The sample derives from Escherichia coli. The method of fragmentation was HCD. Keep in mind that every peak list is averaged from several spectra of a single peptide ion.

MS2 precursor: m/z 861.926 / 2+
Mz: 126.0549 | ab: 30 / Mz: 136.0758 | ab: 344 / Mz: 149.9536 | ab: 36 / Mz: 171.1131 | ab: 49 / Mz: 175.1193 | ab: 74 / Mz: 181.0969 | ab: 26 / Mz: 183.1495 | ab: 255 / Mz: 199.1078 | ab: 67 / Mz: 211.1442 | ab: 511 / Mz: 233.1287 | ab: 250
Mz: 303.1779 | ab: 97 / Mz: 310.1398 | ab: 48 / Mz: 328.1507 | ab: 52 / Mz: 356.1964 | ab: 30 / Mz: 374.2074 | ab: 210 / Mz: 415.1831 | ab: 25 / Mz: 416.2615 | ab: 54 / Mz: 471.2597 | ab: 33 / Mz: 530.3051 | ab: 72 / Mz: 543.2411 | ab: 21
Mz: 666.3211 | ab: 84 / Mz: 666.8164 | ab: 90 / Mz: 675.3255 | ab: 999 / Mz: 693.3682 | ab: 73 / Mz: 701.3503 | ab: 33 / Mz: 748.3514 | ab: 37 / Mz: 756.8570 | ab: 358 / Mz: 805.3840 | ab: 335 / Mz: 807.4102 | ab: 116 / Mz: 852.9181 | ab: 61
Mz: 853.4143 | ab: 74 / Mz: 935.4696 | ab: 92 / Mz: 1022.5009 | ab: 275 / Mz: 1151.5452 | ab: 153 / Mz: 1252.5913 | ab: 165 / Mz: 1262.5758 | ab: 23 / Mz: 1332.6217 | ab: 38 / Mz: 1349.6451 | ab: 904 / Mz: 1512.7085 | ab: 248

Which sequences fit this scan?
- IPYPTESQNYNLGAR: 99%

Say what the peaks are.
- 175.1193: y1
- 303.1779: y3
- 416.2615: y4
- 530.3051: y5
- 693.3682: y6
- 807.4102: y7
- 935.4696: y8
- 1022.5009: y9
- 1151.5452: y10
- 1252.5913: y11
- 1349.6451: y12
- 675.3255: y12++
- 1512.7085: y13
- 756.8570: y13++
- 805.3840: y14++
- 211.1442: b2
- 374.2074: b3
- 471.2597: b4
- 701.3503: b6
- 1332.6217: y12-NH3
- 666.3211: y12-H2O++
- 666.8164: y12-NH3++
- 748.3514: y13-NH3++
- 356.1964: b3-H2O
- 183.1495: a2
- 852.9181: p-H2O++
- 853.4143: p-NH3++
- 171.1131: int(LG)
- 181.0969: int(PT-H2O)
- 199.1078: int(PT)
- 310.1398: int(PTE-H2O)
- 328.1507: int(PTE)
- 415.1831: int(PTES)
- 543.2411: int(PTESQ)
- 136.0758: immonium Y

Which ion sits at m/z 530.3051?
Assignment for m/z 530.3051: y5, i.e. the last 5 residues (NLGAR), charge 1+.

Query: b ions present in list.
b2, b3, b4 and b6.

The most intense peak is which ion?
The peak at m/z 675.3255 comes from y12++, that is, the last 12 residues (PTESQNYNLGAR), charge 2+.